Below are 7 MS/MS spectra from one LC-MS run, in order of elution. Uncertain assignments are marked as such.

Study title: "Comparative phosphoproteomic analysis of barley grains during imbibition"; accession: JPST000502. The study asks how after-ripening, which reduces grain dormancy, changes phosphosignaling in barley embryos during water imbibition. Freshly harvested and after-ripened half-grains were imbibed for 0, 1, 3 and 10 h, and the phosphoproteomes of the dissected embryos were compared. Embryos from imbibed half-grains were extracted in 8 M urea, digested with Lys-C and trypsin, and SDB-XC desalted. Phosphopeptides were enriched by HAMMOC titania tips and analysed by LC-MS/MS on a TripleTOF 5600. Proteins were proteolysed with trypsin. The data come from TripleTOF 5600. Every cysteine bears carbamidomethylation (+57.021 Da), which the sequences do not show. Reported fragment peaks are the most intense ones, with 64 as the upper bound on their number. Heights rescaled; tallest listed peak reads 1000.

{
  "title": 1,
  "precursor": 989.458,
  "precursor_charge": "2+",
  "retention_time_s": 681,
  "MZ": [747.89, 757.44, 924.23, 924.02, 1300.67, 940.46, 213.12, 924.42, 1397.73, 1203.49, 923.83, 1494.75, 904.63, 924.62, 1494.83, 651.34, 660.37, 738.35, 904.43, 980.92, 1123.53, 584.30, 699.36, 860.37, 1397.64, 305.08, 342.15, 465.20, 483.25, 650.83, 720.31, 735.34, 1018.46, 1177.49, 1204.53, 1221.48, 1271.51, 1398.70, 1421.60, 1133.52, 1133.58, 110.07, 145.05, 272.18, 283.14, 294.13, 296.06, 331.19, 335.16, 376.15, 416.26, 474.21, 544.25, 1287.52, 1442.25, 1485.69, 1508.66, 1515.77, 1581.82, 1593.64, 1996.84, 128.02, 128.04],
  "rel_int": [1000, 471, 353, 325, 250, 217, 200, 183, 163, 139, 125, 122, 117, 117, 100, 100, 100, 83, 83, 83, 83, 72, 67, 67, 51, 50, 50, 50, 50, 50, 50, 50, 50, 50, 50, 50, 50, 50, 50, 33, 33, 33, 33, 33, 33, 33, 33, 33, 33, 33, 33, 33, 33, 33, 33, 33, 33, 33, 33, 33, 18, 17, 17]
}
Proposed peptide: S(ph)QTSPPPPDYAPPPPPPR (0.85)
Peaks accounted for: 296.06 [b2] | 650.83 [y12^2+] | 660.37 [y6] | 699.36 [y13^2+] | 747.89 [y14^2+] | 757.44 [y7] | 940.46 [parent-H3PO4^2+] | 1203.49 [b11-H2O] | 1221.48 [b11] | 1300.67 [y12] | 1397.73 [y13] | 1494.75 [y14] | 1581.82 [y15]

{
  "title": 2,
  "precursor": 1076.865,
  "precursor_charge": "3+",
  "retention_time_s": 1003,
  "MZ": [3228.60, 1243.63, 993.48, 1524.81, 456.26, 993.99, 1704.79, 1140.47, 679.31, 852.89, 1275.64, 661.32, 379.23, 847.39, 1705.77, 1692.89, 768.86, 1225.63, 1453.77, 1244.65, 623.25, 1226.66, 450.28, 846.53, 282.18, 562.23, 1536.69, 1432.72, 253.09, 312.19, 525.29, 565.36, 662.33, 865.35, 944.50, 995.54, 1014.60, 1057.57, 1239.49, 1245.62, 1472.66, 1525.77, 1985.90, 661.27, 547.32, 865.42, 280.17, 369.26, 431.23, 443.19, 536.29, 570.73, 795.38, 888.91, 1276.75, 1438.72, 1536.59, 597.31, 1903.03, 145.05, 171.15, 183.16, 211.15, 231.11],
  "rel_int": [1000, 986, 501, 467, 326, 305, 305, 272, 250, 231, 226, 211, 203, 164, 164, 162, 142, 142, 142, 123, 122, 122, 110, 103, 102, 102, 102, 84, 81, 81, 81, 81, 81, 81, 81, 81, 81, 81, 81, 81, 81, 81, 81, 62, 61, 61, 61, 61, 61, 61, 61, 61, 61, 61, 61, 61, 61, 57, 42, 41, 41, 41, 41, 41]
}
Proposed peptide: M(ox)TPSFVPAPISVPLAPAPISVGM(ox)AQNS(ph)PPSR (0.90)
Peaks accounted for: 282.18 [int API] | 379.23 [int PAPI] | 456.26 [y4] | 547.32 [int PLAPAP] | 562.23 [b5-H2O] | 570.73 [y10^2+] | 623.25 [y5] | 679.31 [b6] | 768.86 [y14^2+] | 847.39 [b8] | 852.89 [y16^2+] | 865.35 [y7] | 944.50 [y19-H3PO4^2+] | 993.48 [y19^2+] | 1140.47 [y10] | 1225.63 [b12-H2O] | 1226.66 [y25-H3PO4^2+] | 1243.63 [b12] | 1275.64 [y25^2+] | 1438.72 [y14-H3PO4] | 1453.77 [b14] | 1524.81 [b15] | 1536.69 [y14] | 1692.89 [b17] | 1704.79 [y16] | 1903.03 [b19]

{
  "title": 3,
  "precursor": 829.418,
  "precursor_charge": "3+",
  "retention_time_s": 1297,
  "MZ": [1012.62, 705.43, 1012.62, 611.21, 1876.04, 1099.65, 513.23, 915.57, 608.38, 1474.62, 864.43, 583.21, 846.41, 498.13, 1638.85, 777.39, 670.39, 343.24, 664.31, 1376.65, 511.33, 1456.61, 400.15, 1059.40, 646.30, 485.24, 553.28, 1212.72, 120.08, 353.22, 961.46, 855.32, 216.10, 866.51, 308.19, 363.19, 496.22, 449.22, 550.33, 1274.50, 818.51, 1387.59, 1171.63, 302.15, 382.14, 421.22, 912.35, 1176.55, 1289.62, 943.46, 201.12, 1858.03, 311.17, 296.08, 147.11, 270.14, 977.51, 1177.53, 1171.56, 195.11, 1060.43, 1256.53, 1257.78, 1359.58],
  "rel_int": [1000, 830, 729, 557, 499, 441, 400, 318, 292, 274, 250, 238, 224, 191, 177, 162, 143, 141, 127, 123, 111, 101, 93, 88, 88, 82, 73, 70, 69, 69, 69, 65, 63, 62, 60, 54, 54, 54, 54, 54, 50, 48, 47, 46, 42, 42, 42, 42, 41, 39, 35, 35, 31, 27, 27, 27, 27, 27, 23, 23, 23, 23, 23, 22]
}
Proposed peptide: SQS(ph)DIPFGFSQLSPPLPPPAPVK (0.80) or S(ph)QSDIPFGFSQLSPPLPPPAPVK (0.20)
Peaks accounted for under the best match: 120.08 [imm. F] | 195.11 [int PP] | 201.12 [int LS] | 216.10 [b2] | 343.24 [y3] | 353.22 [y7^2+] | 400.15 [b4-H3PO4] | 449.22 [int PFGF] | 498.13 [b4] | 511.33 [y5] | 513.23 [b5-H3PO4] | 550.33 [y11^2+] | 583.21 [a5] | 608.38 [y6] | 611.21 [b5] | 664.31 [int PFGFSQ] | 705.43 [y7] | 818.51 [y8] | 855.32 [b7] | 912.35 [b8] | 915.57 [y9] | 961.46 [b9-H3PO4] | 1012.62 [y10] | 1059.40 [b9] | 1099.65 [y11] | 1176.55 [b11-H3PO4] | 1212.72 [y12] | 1274.50 [b11] | 1289.62 [b12-H3PO4] | 1376.65 [b13-H3PO4] | 1387.59 [b12] | 1456.61 [b13-H2O] | 1474.62 [b13] | 1858.03 [y18-H2O] | 1876.04 [y18]

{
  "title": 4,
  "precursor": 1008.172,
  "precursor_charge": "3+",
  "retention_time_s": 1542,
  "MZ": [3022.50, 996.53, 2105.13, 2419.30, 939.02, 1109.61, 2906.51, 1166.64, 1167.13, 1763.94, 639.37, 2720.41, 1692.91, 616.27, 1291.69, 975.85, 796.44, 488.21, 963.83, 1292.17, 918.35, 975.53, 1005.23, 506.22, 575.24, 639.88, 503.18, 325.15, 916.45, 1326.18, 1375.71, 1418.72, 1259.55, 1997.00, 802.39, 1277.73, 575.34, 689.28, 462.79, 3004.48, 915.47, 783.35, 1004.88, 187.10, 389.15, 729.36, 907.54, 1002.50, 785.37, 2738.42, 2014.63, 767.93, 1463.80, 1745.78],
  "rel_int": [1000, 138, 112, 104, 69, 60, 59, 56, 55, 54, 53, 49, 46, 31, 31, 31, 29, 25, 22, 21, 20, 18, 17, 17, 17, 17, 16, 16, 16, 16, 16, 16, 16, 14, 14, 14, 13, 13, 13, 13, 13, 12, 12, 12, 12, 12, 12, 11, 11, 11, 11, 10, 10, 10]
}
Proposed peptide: VSSS(ph)YSNLLDLATGAADQGPAPAALGALRR (0.60) or VSS(ph)SYSNLLDLATGAADQGPAPAALGALRR (0.30)
Peaks accounted for under the best match: 187.10 [b2] | 462.79 [y9^2+] | 506.22 [b5-H3PO4] | 575.34 [y12^2+] | 639.37 [y13^2+] | 767.93 [y16^2+] | 796.44 [y17^2+] | 907.54 [y9-NH3] | 918.35 [b8] | 939.02 [y20^2+] | 975.53 [parent-H3PO4^3+] | 996.53 [y21^2+] | 1002.50 [parent-NH3^3+] | 1109.61 [y23^2+] | 1166.64 [y24^2+] | 1259.55 [b11] | 1277.73 [y13] | 1291.69 [y26^2+] | 1326.18 [y27-H3PO4^2+] | 1375.71 [b29-H3PO4^2+] | 1418.72 [y28^2+] | 1463.80 [y15] | 1692.91 [y18] | 1745.78 [b17] | 1763.94 [y19] | 2105.13 [y22] | 2419.30 [y25] | 2738.42 [y28-H3PO4] | 3022.50 [parent]

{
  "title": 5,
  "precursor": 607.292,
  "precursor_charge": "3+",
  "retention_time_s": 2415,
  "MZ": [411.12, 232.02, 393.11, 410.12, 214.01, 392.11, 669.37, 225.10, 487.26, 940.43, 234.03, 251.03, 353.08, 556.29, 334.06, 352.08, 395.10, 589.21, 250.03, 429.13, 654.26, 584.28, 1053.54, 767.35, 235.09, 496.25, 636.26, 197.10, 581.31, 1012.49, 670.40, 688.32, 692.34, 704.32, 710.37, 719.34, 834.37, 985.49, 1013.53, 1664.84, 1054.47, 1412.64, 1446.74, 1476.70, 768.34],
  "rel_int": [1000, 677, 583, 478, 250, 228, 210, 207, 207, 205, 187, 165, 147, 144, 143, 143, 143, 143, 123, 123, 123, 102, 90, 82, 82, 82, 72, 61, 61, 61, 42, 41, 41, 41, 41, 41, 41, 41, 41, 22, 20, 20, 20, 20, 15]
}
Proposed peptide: SHSAILTDDIIS(ph)PSAGR (0.90)
Peaks accounted for: 197.10 [a2] | 225.10 [b2] | 487.26 [y5] | 496.25 [b5] | 556.29 [y6-H3PO4] | 636.26 [y6-H2O] | 654.26 [y6] | 669.37 [y7-H3PO4] | 710.37 [b7] | 767.35 [y7] | 940.43 [b9] | 1012.49 [y10-H3PO4] | 1053.54 [b10] | 1412.64 [b13-H2O]

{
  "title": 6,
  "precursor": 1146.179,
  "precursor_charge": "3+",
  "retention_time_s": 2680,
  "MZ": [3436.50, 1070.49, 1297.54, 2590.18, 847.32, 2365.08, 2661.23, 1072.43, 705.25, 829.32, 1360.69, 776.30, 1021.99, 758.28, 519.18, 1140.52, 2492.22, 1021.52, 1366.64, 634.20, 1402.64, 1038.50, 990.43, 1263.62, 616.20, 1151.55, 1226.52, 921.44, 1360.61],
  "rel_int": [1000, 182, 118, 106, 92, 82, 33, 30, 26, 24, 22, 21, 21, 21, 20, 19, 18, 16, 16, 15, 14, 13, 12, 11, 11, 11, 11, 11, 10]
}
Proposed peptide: AM(ox)DGQDAAAPQPGAPPPHPSS(ph)PLTQQAM(ox)ELEGK (0.70) or AM(ox)DGQDAAAPQPGAPPPHPS(ph)SPLTQQAM(ox)ELEGK (0.20)
Peaks accounted for under the best match: 519.18 [b5] | 616.20 [b6-H2O] | 634.20 [b6] | 705.25 [b7] | 758.28 [b8-H2O] | 776.30 [b8] | 829.32 [b9-H2O] | 847.32 [b9] | 921.44 [y8] | 1021.52 [y19-H3PO4^2+] | 1021.99 [y18^2+] | 1038.50 [y19-CH4SO^2+] | 1070.49 [y19^2+] | 1072.43 [b11] | 1140.52 [parent-NH3^3+] | 1226.52 [b13] | 1263.62 [y11] | 1297.54 [b14] | 1360.69 [y12] | 1366.64 [y26^2+] | 2365.08 [y22] | 2492.22 [y24-H3PO4] | 2590.18 [y24] | 2661.23 [y25] | 3436.50 [parent]

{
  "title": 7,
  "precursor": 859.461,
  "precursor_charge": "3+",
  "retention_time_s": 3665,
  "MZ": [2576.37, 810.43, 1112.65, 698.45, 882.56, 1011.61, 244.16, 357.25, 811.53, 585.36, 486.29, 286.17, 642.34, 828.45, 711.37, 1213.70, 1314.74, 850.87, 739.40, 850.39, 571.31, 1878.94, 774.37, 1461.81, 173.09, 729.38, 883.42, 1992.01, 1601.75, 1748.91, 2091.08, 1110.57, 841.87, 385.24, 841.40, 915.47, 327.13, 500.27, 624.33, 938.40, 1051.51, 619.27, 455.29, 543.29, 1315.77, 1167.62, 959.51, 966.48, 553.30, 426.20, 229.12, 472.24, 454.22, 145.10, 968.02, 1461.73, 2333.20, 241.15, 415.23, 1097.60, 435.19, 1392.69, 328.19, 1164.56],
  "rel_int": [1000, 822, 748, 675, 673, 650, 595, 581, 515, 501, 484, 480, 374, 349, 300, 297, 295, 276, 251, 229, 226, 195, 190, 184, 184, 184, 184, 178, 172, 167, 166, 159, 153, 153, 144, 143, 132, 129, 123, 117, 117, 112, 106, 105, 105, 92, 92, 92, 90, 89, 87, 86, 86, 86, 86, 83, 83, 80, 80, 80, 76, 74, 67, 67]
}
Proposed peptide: TALVDAASVSSLM(ox)TTTEAIIVEIPK (0.99)
Peaks accounted for: 145.10 [a2] | 173.09 [b2] | 244.16 [y2] | 286.17 [b3] | 328.19 [int LVD] | 357.25 [y3] | 385.24 [b4] | 435.19 [int SSLM(ox)] | 455.29 [int IIVE] | 486.29 [y4] | 500.27 [b5] | 553.30 [b6-H2O] | 571.31 [b6] | 585.36 [y5] | 624.33 [b7-H2O] | 642.34 [b7] | 698.45 [y6] | 711.37 [b8-H2O] | 729.38 [b8] | 810.43 [b9-H2O] | 811.53 [y7] | 828.45 [b9] | 882.56 [y8] | 915.47 [b10] | 959.51 [y18-NH3^2+] | 968.02 [y18^2+] | 1011.61 [y9] | 1097.60 [b12-H2O] | 1112.65 [y10] | 1213.70 [y11] | 1314.74 [y12] | 1461.81 [y13] | 1748.91 [y16] | 1878.94 [b19] | 1992.01 [b20] | 2091.08 [b21] | 2333.20 [b23] | 2576.37 [parent]